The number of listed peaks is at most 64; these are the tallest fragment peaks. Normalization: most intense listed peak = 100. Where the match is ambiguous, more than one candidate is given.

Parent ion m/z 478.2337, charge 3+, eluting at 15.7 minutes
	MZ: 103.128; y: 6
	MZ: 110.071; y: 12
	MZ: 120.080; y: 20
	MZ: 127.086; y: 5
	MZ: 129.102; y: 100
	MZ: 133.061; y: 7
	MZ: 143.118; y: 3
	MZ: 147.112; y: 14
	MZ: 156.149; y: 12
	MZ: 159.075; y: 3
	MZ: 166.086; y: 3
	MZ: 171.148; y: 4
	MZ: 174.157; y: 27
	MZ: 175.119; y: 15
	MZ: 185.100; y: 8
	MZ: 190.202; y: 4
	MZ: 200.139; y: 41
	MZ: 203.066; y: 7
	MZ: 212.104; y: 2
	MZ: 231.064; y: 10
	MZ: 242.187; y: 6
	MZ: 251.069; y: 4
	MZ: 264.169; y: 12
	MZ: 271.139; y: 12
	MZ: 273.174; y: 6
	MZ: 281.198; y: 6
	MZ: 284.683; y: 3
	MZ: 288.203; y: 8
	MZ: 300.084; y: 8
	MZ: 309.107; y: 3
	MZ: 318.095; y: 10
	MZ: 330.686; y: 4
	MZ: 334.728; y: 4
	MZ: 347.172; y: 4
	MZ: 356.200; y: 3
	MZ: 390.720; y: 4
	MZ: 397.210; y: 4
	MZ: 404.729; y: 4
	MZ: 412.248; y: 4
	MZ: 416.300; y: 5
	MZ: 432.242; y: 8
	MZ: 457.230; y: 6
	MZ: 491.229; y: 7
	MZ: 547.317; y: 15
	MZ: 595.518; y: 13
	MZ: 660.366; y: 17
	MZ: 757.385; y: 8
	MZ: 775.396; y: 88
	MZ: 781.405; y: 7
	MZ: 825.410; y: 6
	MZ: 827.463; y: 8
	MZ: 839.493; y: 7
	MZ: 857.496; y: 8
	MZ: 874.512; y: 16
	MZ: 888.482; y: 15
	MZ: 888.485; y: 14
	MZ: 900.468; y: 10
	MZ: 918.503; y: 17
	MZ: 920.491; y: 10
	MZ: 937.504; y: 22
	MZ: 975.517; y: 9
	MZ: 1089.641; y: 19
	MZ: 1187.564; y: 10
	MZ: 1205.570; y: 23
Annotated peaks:
  175.12 y1
  200.14 a2
  264.17 y4-18^2+
  273.17 y4^2+
  288.20 y2
  300.08 internal DDS-18
  318.10 internal DDS
  330.69 y5^2+
  416.30 y3
  660.37 y5
  757.39 y6-18
  775.40 y6
  888.48 y7
  975.52 y8
  1187.56 y10-18
  1205.57 y10
Peptide: NLDDSIDDEKLR
P(correct): 0.99
Lower-ranked matches: none found
Modifications: none | Calculated monoisotopic mass: 1431.6842 Da | Mass error: -3.4 ppm | Intensity explained: 36% | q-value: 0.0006 | Order not fixed by the main ion series: N1-L2

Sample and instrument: The digestion used trypsin.